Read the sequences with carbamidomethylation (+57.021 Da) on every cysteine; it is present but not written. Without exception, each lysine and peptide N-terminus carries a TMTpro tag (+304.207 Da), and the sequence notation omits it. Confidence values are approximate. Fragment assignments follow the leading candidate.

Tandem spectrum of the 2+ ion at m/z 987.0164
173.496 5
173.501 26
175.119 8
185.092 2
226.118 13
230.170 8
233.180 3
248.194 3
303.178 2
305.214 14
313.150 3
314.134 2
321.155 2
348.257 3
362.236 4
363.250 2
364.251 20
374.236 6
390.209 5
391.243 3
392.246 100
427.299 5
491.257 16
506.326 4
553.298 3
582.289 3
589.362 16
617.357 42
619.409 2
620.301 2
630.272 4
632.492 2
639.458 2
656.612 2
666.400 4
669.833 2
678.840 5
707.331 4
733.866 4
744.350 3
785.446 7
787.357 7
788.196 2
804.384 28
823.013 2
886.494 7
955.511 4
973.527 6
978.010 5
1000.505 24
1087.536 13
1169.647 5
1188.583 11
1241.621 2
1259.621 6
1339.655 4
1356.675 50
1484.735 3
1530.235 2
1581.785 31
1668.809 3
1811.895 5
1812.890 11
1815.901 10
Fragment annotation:
* 175.119 = y1 +R
* 303.178 = y2 +Q
* 390.209 = y3 +S
* 491.257 = y4 +T
* 620.301 = y5 +E
* 707.331 = y6 +S
* 804.384 = y7 +P
* 1000.505 = y9 +PV
* 1087.536 = y10 +S
* 1188.583 = y11 +T
* 1259.621 = y12 +A
* 1356.675 = y13 +P
* 678.840 = y13++
* 1484.735 = y14 +Q
* 1581.785 = y15 +P
* 392.246 = b1 +S
* 617.357 = b3 +PQ
* 785.446 = b5 +PA
* 886.494 = b6 +T
* 973.527 = b7 +S
* 1169.647 = b9 +PV
* 787.357 = y7-NH3
* 1241.621 = y12-H2O
* 1339.655 = y13-NH3
* 669.833 = y13-H2O++
* 733.866 = y14-H2O++
* 955.511 = b7-H2O
* 364.251 = a1
* 589.362 = a3
* 978.010 = p-H2O++
* 185.092 = int(SP)
* 226.118 = int(PQ)
* 314.134 = int(PSE)
* 553.298 = int(PATSPV)
* 582.289 = int(PQPATS)
* 630.272 = int(PSETSQ)
* 305.214 = cleaved tag
Proposed peptide: SPQPATSPVPSETSQR
Estimated confidence: 0.99
Chemical formula: C77[13C]7H138N22[15N]2O30
Precursor error: -0.2 ppm
Intensity explained: 79%
Bonds covered: 14 of 15
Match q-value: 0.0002
Protein match: Unconventional myosin-XVIIIa (Myo18a, A0A8I6A163)
Residues: 109-124
Species: Rattus norvegicus
Stretches of unproven order: P8-V9

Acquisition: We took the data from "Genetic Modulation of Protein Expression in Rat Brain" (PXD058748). Organism: Rattus norvegicus. Sample details: material: whole brain. Protein digestion was performed with trypsin. The spectra come from Orbitrap Fusion, and fragmentation was by HCD.